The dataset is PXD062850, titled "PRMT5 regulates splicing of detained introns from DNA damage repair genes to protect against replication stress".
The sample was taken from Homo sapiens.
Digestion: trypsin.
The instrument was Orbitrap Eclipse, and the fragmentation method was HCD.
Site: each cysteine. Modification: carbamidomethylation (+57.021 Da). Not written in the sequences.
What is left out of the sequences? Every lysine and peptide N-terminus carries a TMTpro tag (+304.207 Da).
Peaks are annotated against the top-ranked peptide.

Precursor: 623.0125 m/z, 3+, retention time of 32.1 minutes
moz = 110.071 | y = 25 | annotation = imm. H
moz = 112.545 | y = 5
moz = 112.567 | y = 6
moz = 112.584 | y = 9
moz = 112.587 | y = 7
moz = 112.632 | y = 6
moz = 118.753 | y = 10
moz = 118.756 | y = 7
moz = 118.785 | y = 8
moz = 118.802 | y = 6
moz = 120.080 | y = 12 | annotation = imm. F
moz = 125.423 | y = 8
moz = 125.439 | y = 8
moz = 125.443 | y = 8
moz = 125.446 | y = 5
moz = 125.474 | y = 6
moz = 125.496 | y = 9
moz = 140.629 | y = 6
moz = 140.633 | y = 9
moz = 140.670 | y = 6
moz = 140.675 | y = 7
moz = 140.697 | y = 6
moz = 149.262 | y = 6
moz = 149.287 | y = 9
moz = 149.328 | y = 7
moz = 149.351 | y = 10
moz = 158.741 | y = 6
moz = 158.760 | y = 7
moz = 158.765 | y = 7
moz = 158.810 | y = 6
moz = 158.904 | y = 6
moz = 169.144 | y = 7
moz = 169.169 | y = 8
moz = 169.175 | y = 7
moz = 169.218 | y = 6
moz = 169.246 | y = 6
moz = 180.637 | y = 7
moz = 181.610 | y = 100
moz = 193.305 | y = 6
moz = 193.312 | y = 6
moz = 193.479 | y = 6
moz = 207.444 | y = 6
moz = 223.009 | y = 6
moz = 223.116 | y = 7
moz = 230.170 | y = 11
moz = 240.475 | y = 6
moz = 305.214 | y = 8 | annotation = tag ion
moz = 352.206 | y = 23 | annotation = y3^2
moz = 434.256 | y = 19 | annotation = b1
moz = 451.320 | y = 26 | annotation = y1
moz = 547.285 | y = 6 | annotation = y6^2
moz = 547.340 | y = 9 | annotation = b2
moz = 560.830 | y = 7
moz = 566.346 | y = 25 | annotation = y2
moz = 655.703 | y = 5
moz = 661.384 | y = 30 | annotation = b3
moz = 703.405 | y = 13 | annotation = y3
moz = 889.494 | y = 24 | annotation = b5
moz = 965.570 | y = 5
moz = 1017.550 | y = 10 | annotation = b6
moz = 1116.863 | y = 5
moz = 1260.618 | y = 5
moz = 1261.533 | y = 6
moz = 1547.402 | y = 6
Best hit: ELNLDQFHDK, 99%
Molecular formula: C71[13C]14H133N17[15N]4O25
Error: +1.3 ppm
Share of listed intensity explained: 34%
Measured neutral mass: 1866.016 Da
Cleavage: one end was not made by the enzyme